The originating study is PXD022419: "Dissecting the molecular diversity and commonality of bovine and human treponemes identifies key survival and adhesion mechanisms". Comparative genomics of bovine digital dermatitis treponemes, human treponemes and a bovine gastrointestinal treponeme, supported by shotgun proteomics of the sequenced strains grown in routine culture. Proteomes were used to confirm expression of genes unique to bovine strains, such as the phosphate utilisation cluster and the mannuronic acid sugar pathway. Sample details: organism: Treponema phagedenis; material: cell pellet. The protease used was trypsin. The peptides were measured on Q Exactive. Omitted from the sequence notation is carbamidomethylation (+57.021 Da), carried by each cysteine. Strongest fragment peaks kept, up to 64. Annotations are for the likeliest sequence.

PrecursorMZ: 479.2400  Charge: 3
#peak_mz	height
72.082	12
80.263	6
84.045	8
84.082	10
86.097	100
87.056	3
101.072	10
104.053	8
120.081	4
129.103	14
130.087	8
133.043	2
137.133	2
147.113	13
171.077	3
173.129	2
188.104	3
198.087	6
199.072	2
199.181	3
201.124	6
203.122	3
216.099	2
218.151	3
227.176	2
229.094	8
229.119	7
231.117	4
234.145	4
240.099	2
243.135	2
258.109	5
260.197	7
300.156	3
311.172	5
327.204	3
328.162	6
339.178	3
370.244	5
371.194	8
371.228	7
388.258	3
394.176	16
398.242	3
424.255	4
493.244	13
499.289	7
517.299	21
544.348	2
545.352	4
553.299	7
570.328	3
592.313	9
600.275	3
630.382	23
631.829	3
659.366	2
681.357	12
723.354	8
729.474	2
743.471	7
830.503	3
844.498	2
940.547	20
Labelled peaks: [(147.113, "y1"), (234.145, "y2"), (394.176, "y3"), (493.244, "y4"), (592.313, "y5"), (723.354, "y6"), (229.094, "b2"), (328.162, "b3"), (600.275, "b6"), (129.103, "y1-H2O"), (130.087, "y1-NH3"), (87.056, "a1"), (173.129, "internal-SL-CO"), (201.124, "internal-SL"), (203.122, "internal-MV-CO"), (231.117, "internal-MV"), (72.082, "imm. V"), (84.082, "imm. K-NH3"), (86.097, "imm. L/I"), (104.053, "imm. M"), (133.043, "imm. C(cam)")]
Possible sequences:
1. NNVANSLMVVCSK, probability 0.99
Elemental formula: C58H102N18O20S2 | Monoisotopic mass: 1434.6959 Da | Bonds covered: 9 of 12 | Source protein: Ornithine carbamoyltransferase (argI, A0A0B7GUI7) | Residues: 166-178 | Order not fixed by the main ion series: A4-S6
Another precursor seems to contribute: QSLLEQLK (2+, m/z 479.78): b2 216.099, y2 260.197, y3 388.258, y4 517.299, y5 630.382, y6 743.471, y7 830.503